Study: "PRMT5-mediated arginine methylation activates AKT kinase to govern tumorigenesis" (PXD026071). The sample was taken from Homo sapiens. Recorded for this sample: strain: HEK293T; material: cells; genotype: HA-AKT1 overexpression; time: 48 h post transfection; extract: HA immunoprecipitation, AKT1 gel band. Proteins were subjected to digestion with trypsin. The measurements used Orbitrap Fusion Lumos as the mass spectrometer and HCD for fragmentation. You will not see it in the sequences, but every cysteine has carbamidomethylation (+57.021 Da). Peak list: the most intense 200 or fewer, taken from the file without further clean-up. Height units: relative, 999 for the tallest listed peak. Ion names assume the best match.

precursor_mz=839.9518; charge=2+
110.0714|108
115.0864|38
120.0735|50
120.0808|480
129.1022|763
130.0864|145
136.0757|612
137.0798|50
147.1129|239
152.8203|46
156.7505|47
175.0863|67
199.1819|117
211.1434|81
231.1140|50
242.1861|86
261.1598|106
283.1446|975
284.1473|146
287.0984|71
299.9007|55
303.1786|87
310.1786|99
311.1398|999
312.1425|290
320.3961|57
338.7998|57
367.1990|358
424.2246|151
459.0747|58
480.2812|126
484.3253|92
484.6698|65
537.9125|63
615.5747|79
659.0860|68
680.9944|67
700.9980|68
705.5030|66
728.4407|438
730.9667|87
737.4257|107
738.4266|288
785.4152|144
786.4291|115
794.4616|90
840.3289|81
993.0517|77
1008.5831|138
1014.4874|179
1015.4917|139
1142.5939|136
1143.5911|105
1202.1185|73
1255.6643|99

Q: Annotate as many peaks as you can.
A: 147.1129 y1, 310.1786 y2, 367.1990 y3, 480.2812 y4, 785.4152 y7, 1014.4874 y9, 1142.5939 y10, 1255.6643 y11, 311.1398 b2, 424.2246 b3, 129.1022 y1-H2O, 130.0864 y1-NH3, 283.1446 a2, 242.1861 internal LK, 261.1598 internal FL, 287.0984 internal NDG, 120.0808 immonium F, 136.0757 immonium Y, 137.0798 immonium Y isotope, 284.1473 a2 isotope, 312.1425 b2 isotope, 1015.4917 y9 isotope, 1143.5911 y10 isotope

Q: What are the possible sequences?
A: YFLLKNDGTFIGYK [high]

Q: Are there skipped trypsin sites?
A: No cut occurred after K5, so the count is 1.

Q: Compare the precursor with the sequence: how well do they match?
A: Error +7.4 ppm vs. calculated m/z 839.9456.

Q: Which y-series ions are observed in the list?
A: y1, y2, y3, y4, y7, y9, y10 and y11.

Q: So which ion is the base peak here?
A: The ion at m/z 311.1398 is b2, corresponding to the first 2 residues (YF), charge 1+.